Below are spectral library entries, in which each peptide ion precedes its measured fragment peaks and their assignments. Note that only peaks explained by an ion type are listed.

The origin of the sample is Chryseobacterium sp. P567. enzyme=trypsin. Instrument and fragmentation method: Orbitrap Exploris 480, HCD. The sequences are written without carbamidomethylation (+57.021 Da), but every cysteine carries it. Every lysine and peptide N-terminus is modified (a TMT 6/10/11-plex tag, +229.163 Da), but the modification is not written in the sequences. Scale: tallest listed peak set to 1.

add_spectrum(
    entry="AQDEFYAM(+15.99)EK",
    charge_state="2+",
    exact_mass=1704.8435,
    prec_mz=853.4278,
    mz=[230.170,273.212,301.207,376.275,401.271,429.266,505.318,544.292,588.355,645.339,659.392,673.335,723.392,792.410,820.402,821.428,844.418,955.471,969.523,983.464,1026.508,1033.515,1054.503,1098.565,1137.539,1162.563,1213.587,1266.581,1341.649],
    rel=[0.158,0.042,0.053,0.078,0.012,0.032,0.032,0.141,0.042,0.015,0.046,0.074,0.011,0.055,0.068,1.000,0.018,0.061,0.036,0.053,0.010,0.011,0.060,0.062,0.022,0.012,0.026,0.025,0.022],
    assignment=["whole tag","a1+","b1+","y1+","a2+","b2+","y2+","b3+","y3-CH4SO+","a4+","y4-CH4SO+","b4+","y4+","a5+","b5+","precursor-CH4SO++","precursor-H2O++","a6+","y6-CH4SO+","b6+","a7+","y6+","b7+","y7-CH4SO+","b8-CH4SO+","y7+","y8-CH4SO+","b9-CH4SO+","y9-CH4SO+"]
)
Estimated probability: 0.99

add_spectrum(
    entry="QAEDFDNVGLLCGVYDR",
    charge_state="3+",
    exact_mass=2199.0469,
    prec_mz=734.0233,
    mz=[120.081,133.043,136.075,143.118,158.092,171.113,175.119,186.123,214.118,218.059,230.077,230.170,235.107,263.102,273.119,290.146,317.127,331.143,358.228,377.145,378.128,429.266,436.182,453.208,552.274,558.308,609.298,655.324,673.334,752.302,769.328,792.407,820.402,882.411,917.419,935.428,995.495,1021.476,1031.461,1032.453,1049.471,1052.517,1148.540,1151.586,1188.536,1205.562],
    rel=[0.704,0.071,0.113,0.074,0.061,0.046,0.588,0.048,0.060,0.081,0.124,0.167,0.081,0.161,0.076,0.063,0.145,0.049,0.184,0.044,0.056,0.204,0.102,0.204,0.087,0.323,0.493,0.077,1.000,0.064,0.718,0.041,0.271,0.530,0.059,0.773,0.167,0.091,0.066,0.077,0.844,0.918,0.087,0.053,0.078,0.261],
    assignment=["Imm-F","Imm-C(cam)","Imm-Y","int(GL-CO)","y1-NH3+","int(GL)","y1+","int(NV-CO)","int(NV)","int(CG)","int(DN)","whole tag","int(DF-CO)","int(DF)","y2-NH3+","y2+","int(CGV)","int(LCG)","b1+","int(FDN)","int(DFD)","b2+","y3-NH3+","y3+","y4+","b3+","y5+","b4-H2O+","b4+","y6-NH3+","y6+","a5+","b5+","y7+","b6-H2O+","b6+","y8+","a7+","b7-H2O+","b7-NH3+","b7+","y9+","b8+","y10+","b9-NH3+","b9+"]
)
Estimated probability: 0.99

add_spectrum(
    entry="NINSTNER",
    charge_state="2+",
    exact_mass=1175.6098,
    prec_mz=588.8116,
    mz=[112.087,158.092,175.119,216.097,230.170,244.092,287.135,304.161,316.218,344.213,401.179,418.204,429.303,457.297,519.250,571.341,579.807,580.298,606.284,630.376,640.361,658.372,703.300,720.328,731.424,741.408,759.418,833.410,845.469,873.463,974.512,985.477,1002.499],
    rel=[0.172,0.153,1.000,0.062,0.530,0.066,0.085,0.122,0.143,0.592,0.131,0.060,0.187,0.334,0.067,0.518,0.311,0.535,0.095,0.103,0.085,0.308,0.088,0.294,0.081,0.126,0.312,0.355,0.058,0.355,0.129,0.058,0.370],
    assignment=["Imm-R-NH3","y1-NH3+","y1+","int(TN)","whole tag","int(NE)","y2-NH3+","y2+","a1+","b1+","y3-NH3+","y3+","a2+","b2+","y4+","b3+","precursor-H2O++","precursor-NH3++","y5+","a4+","b4-H2O+","b4+","y6-NH3+","y6+","a5+","b5-H2O+","b5+","y7+","a6+","b6+","a7+","b7-NH3+","b7+"]
)
Estimated probability: 0.99

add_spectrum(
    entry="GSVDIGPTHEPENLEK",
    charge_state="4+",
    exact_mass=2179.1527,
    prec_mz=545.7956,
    mz=[110.071,227.103,230.170,239.114,244.157,249.099,267.109,341.146,374.224,376.276,393.188,445.297,465.209,473.292,487.308,505.318,538.292,588.319,602.812,611.817,618.403,660.343,701.404,724.865,732.445,740.385,758.424,772.880,781.886,838.428,938.513,941.514,956.526,958.540,1093.580,1222.628],
    rel=[0.232,0.046,0.177,0.035,0.062,0.024,0.085,0.106,0.079,0.689,0.025,0.034,0.072,0.125,0.141,0.681,0.057,1.000,0.032,0.422,0.112,0.048,0.108,0.171,0.036,0.024,0.133,0.028,0.162,0.027,0.045,0.074,0.114,0.117,0.037,0.069],
    assignment=["Imm-H","int(EP)","whole tag","int(TH)","y2-H2O++","int(HE-H2O)","int(HE)","int(PEN)","b2+","y1+","int(GPTH)","a3+","int(PTHE)","b3+","y2-H2O+","y2+","b9-H2O++","b4+","b10-H2O++","b10++","y3+","b11++","b5+","b12++","y4+","y11++","b6+","b13-H2O++","b13++","b14++","b8-H2O+","y6-NH3+","b8+","y6+","b9+","b10+"]
)
Estimated probability: 0.99

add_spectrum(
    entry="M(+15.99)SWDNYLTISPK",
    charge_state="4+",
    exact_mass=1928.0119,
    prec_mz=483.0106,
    mz=[136.076,159.091,230.170,237.168,280.684,376.276,377.207,464.238,473.328,560.360,650.315,673.449,765.341,815.388,879.385,1042.451],
    rel=[0.440,0.093,0.292,0.282,0.041,1.000,0.055,0.074,0.527,0.134,0.041,0.039,0.069,0.056,0.138,0.053],
    assignment=["Imm-Y","Imm-W","whole tag","y2++","y3++","y1+","b1+","b2+","y2+","y3+","b3+","y4+","b4+","b5-CH4SO+","b5+","b6+"]
)
Estimated probability: 0.99